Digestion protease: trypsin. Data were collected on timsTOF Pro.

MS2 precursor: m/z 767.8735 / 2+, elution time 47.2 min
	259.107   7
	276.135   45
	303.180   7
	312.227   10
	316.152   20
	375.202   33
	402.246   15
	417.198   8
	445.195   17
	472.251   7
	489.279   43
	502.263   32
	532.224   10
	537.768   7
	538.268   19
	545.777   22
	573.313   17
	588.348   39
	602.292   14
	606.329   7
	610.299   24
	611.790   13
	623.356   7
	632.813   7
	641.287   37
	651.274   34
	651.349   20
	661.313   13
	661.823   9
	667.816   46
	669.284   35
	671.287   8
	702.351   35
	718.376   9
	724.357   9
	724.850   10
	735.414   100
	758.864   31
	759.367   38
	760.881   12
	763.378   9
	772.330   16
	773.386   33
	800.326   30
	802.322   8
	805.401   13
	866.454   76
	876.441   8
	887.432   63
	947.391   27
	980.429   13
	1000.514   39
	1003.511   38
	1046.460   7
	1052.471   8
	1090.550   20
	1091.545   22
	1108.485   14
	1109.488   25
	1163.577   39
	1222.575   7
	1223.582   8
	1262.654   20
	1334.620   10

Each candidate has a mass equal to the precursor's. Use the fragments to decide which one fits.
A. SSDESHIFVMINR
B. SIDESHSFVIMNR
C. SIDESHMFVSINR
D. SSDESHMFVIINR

Select C (SIDESHMFVSINR). Match counts for b and y ions: 2 for A, 13 for B, 20 for C and 2 for D.

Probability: 0.99
Peaks accounted for: {"y_3": 402.246, "y_4": 489.279, "y_5": 588.348, "y_6": 735.414, "y_7": 866.454, "y_8": 1003.511, "y_8²⁺": 502.263, "y_9": 1090.550, "y_9²⁺": 545.777, "y_10²⁺": 610.299, "y_11": 1334.620, "y_11²⁺": 667.816, "y_12²⁺": 724.357, "b_3": 316.152, "b_4": 445.195, "b_5": 532.224, "b_6": 669.284, "b_7": 800.326, "b_8": 947.391, "b_9": 1046.460, "y_4-NH3": 472.251, "b_6-H2O": 651.274, "a_4": 417.198, "a_6": 641.287, "a_7": 772.330, "p-H2O²⁺": 758.864, "p-NH3²⁺": 759.367, "y_9 M+1": 1091.545}
Likely co-fragmented peptide: LVVIGAGC(+57.02)GGLAC(+57.02)ASK (2+, m/z 766.90): b_3 312.227, y_8 763.378, y_10 980.429, y_12 1108.485